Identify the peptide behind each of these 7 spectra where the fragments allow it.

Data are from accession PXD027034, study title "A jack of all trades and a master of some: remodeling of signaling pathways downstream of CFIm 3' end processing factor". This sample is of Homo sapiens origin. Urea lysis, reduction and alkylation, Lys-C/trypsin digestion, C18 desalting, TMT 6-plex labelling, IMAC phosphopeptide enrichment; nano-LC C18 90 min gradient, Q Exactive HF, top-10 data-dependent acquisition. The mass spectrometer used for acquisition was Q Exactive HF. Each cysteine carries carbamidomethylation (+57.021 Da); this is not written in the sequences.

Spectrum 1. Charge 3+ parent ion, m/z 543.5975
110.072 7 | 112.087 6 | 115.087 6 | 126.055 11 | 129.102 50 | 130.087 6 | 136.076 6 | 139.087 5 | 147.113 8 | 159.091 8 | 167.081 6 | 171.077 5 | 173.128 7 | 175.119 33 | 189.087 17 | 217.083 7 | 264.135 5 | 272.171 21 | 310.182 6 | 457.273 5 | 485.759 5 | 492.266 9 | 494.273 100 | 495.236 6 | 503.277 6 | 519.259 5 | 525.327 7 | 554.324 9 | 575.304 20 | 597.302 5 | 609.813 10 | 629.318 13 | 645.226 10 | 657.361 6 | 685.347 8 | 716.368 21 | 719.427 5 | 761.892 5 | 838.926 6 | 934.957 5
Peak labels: no assignments
ID: no peptide assigned
Neutral mass: 1627.771 Da

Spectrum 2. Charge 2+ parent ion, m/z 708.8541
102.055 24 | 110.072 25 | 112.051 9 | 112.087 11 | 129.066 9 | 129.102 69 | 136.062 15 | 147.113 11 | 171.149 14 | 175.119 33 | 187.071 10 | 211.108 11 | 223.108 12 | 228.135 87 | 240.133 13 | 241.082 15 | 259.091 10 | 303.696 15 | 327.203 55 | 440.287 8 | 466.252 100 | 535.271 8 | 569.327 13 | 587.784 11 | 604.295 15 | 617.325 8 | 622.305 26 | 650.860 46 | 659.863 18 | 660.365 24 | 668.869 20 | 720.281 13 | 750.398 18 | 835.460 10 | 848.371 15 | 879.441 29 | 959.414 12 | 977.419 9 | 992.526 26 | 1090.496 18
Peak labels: 175.119: y1+ +R, 466.252: y4+ +PGH, 720.281: y6+ +SS[Phospho], 848.371: y7+ +K, 977.419: y8+ +E, 1090.496: y9+ +L, 228.135: b2+ +LN, 327.203: b3+ +V, 440.287: b4+ +L, 569.327: b5+ +E, 535.271: y5-H3PO4+, 622.305: y6-H3PO4+, 750.398: y7-H3PO4+, 879.441: y8-H3PO4+, 959.414: y8-H2O+, 992.526: y9-H3PO4+, 211.108: b2-NH3+, 659.863: prec-H3PO4++, 102.055: immonium E, 110.072: immonium H, 112.087: immonium R-NH3, 660.365: prec-H3PO4++ M+1
ID: LNVLEKSS[Phospho]PGHR (98%)
Protein's organism: Homo sapiens | Neutral mass: 1415.694 Da

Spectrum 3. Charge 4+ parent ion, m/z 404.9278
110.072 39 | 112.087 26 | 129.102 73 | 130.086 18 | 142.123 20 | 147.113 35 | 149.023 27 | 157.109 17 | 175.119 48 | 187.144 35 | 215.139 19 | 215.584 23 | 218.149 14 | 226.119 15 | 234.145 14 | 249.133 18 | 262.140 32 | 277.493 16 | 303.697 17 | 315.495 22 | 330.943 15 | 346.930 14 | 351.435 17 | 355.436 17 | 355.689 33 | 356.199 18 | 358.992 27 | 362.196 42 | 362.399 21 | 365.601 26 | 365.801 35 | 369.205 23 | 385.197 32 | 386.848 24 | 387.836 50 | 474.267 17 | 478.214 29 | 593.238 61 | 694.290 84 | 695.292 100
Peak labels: no assignments
ID: no peptide assigned
Neutral mass: 1615.682 Da

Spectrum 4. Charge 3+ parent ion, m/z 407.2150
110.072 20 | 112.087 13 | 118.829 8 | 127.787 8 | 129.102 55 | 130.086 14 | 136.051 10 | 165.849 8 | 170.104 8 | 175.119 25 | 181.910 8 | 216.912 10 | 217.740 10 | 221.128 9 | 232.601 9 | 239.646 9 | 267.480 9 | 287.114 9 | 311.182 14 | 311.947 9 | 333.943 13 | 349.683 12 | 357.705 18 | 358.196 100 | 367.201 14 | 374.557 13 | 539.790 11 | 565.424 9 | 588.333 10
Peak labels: no assignments
ID: unassigned
Neutral mass: 1218.623 Da

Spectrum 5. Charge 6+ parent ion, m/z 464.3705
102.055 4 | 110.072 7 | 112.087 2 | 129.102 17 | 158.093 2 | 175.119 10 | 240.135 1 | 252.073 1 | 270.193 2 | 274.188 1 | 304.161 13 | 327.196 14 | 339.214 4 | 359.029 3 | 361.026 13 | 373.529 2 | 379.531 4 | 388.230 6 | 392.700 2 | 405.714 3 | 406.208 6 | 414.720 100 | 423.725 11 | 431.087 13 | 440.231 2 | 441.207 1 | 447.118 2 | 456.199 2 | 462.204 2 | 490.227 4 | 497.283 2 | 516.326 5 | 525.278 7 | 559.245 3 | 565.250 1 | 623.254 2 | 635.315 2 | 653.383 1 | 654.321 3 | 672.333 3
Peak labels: no assignments
ID: no confident match
Neutral mass: 2780.179 Da

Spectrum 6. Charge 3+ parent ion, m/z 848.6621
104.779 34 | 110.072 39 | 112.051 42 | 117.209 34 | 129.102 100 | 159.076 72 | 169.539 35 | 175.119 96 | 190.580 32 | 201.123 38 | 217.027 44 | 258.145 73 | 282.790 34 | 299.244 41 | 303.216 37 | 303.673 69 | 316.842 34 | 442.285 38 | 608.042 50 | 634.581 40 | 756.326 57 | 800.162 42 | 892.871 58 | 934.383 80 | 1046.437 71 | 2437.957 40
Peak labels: no assignments
ID: not identified
Neutral mass: 2542.964 Da

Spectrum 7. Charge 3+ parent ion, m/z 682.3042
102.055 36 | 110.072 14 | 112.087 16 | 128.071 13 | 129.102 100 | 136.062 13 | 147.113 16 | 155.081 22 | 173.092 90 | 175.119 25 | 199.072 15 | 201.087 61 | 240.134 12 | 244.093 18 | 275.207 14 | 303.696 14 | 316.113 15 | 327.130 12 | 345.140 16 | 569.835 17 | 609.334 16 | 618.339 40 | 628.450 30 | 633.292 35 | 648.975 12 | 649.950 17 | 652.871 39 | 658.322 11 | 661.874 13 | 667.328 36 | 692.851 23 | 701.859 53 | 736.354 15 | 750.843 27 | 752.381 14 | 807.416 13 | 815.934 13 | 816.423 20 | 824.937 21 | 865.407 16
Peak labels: no assignments
ID: not identified
Neutral mass: 2043.891 Da